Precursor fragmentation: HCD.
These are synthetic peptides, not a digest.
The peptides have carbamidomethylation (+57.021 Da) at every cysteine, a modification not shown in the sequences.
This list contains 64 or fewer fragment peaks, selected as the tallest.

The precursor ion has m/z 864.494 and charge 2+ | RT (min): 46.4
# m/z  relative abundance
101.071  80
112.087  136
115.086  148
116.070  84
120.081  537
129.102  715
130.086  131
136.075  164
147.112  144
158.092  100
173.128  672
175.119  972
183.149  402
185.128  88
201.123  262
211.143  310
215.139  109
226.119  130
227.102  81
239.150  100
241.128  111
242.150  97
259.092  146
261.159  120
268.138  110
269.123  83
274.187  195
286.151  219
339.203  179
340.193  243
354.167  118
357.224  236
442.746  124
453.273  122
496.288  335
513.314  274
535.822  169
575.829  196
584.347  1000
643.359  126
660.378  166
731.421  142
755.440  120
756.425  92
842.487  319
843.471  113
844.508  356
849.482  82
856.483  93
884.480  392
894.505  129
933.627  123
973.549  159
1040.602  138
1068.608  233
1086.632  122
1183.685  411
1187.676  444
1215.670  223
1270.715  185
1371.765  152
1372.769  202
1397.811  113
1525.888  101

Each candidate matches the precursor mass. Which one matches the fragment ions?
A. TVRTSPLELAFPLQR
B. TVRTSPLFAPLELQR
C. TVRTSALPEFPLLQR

Candidate A, TVRTSPLELAFPLQR.

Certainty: 0.99
Peak annotations: {"imm(Q)": 101.07, "imm(R-NH3)": 112.09, "imm(F)": 120.08, "y(1)-NH3": 158.09, "a(2)": 173.13, "y(1)": 175.12, "internal PL-CO": 183.15, "internal LA": 185.13, "b(2)": 201.12, "internal PL": 211.14, "internal LQ": 242.15, "y(2)-NH3": 286.15, "internal PLQ": 339.20, "b(3)-NH3": 340.19, "b(3)": 357.22, "b(8)++": 442.75, "internal PLEL": 453.27, "y(4)-NH3": 496.29, "y(4)": 513.31, "y(5)-NH3": 643.36, "y(5)": 660.38, "y(6)": 731.42, "b(7)": 755.44, "y(7)": 844.51, "b(8)": 884.48, "y(8)": 973.55, "b(10)": 1068.61, "y(9)": 1086.63, "y(10)": 1183.69, "a(11)": 1187.68, "b(11)": 1215.67, "y(11)": 1270.72, "y(12)": 1371.77, "y(12) M+1": 1372.77}